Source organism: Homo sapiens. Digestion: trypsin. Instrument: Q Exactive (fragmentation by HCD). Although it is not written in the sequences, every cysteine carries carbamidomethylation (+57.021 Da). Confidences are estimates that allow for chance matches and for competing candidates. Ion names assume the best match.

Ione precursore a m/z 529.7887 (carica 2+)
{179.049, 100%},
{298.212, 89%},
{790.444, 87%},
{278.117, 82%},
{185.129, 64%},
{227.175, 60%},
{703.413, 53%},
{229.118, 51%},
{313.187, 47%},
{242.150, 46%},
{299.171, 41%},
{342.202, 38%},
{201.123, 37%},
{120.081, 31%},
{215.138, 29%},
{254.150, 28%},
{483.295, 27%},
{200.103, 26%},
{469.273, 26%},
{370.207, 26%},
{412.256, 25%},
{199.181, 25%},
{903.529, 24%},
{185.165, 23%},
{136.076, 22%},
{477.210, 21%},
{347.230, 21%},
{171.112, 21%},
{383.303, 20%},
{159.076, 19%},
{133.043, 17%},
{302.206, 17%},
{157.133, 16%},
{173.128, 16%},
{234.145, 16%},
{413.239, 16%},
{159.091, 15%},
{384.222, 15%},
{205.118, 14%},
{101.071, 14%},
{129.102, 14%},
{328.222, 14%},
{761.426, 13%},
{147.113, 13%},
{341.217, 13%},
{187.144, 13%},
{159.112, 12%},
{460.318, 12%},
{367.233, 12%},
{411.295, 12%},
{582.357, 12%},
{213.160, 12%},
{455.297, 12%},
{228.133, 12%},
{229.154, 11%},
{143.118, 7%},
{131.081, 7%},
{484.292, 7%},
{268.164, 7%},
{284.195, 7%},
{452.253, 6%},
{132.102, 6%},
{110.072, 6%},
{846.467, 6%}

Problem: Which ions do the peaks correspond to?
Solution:
101.071 → a2
133.043 → imm C(cam)
179.049 → y1
242.150 → b3
278.117 → y2
284.195 → internal LAV
299.171 → internal VAQ
313.187 → b4
341.217 → internal AVAV
370.207 → internal AVAQ
412.256 → b5
455.297 → a6
477.210 → y4
483.295 → b6
582.357 → b7

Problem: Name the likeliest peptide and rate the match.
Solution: GALAVAVAQVC, 0.99